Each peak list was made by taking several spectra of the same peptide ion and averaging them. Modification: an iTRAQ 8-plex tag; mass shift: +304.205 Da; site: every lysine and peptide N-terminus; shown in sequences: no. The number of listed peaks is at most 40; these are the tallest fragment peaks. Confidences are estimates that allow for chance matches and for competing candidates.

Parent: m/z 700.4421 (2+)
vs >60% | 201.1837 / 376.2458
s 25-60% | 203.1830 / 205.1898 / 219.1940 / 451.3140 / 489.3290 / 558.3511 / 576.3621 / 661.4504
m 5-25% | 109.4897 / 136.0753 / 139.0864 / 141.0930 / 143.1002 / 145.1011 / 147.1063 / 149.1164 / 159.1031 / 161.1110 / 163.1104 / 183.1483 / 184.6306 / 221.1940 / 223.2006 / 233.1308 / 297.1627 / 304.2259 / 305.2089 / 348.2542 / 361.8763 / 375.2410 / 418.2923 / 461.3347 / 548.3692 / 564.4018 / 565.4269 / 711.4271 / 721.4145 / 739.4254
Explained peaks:
451.3140 y1
564.4018 y2
661.4504 y3
376.2458 b1
489.3290 b2
576.3621 b3
739.4254 b4
558.3511 b3-H2O
721.4145 b4-H2O
348.2542 a1
461.3347 a2
548.3692 a3
711.4271 a4
136.0753 imm(Y)
305.2089 tag ion
Candidates:
- ALSYPLK - 99%
Mods: only the fixed ones; Elemental formula: C52[13C]14H110N14[15N]2O16; Share of listed intensity explained: 46%; Backbone bonds with an ion: 6 of 6; Residues whose order the peaks leave open: none

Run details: The sample originates from Arabidopsis thaliana. The technique used to fragment the peptides was HCD.